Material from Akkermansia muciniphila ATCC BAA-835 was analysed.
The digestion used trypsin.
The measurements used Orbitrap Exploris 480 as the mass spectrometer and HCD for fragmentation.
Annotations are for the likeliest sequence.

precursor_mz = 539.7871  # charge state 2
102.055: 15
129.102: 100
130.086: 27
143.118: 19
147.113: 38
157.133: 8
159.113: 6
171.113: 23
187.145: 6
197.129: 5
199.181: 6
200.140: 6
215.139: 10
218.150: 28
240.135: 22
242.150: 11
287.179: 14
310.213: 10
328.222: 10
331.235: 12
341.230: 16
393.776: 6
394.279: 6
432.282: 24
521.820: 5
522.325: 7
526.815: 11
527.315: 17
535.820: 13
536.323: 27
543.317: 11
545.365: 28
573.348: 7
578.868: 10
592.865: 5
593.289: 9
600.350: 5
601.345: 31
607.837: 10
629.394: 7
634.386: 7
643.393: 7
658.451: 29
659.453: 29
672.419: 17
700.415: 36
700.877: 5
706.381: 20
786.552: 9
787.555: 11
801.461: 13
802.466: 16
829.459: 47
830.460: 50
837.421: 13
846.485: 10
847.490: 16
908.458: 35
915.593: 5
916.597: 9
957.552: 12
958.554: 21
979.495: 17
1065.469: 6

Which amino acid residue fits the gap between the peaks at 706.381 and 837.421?
A gap of 131.040 fits methionine (M), residue mass 131.040.

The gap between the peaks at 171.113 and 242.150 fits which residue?
The gap comes to 71.037. The residue that fits is alanine (A), residue mass 71.037.

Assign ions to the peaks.
y1+ +K = 147.113 | y6+ = 706.381 | y7+ +M = 837.421 | y8+ +A = 908.458 | y9+ +A = 979.495 | b2+ +VA = 171.113 | b3+ +A = 242.150 | y1-H2O+ = 129.102 | y1-NH3+ = 130.086 | a2+ = 143.118 | immonium E = 102.055

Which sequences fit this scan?
* VAAMLTELCK (prob. 99%)
Apparently also in the isolation window: ALRPYVEKLITLAK, 3+, precursor 539.00. Ions: y2+ = 218.150 | y3+ = 331.235 | b3+ = 341.230 | y4+ = 432.282 | y5+ = 545.365 | b5+ = 601.345 | y6+ = 658.451 | b6+ = 700.415 | b7+ = 829.459 | y8+ = 915.593 | b8+ = 957.552